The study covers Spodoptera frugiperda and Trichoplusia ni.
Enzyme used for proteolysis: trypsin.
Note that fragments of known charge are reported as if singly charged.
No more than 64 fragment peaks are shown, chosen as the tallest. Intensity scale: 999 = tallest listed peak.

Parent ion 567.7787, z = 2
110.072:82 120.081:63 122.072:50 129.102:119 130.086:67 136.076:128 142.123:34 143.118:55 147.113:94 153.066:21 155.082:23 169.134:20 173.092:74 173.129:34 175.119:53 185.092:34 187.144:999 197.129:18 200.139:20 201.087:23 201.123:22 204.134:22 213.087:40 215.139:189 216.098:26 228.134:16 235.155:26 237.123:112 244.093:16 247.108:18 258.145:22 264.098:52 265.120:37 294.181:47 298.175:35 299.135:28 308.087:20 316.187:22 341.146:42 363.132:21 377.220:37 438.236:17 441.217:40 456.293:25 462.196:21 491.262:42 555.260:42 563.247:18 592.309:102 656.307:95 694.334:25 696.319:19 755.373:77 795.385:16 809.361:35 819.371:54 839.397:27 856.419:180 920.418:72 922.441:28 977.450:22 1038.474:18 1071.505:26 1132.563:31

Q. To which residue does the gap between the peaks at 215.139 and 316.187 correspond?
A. With a residue mass of 101.048, threonine (T) matches the gap of 101.048.

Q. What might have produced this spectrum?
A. TLTYTNM[Oxidation]FK (firm)

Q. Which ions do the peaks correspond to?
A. imm F 120.08 | y1-H2O 129.10 | y1-NH3 130.09 | imm Y 136.08 | y1 147.11 | a2 187.14 | b2-H2O 197.13 | b2 215.14 | int TN 216.10 | int TY-CO 237.12 | int TY-H2O 247.11 | int TY 265.12 | y2 294.18 | b3-H2O 298.18 | b3 316.19 | int TNM[Oxidation] 363.13 | y3-CH4SO 377.22 | y3 441.22 | y4-CH4SO 491.26 | y4 555.26 | y5-CH4SO 592.31 | y5 656.31 | b6 694.33 | y6-CH4SO 755.37 | y6 819.37 | y7-CH4SO 856.42 | y7 920.42

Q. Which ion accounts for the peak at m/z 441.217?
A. The signal at m/z 441.217 is annotated y3: the last 3 residues (MFK), charge 1+.

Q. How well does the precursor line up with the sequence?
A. The deviation from the calculated m/z of 567.7786 is +0.1 ppm.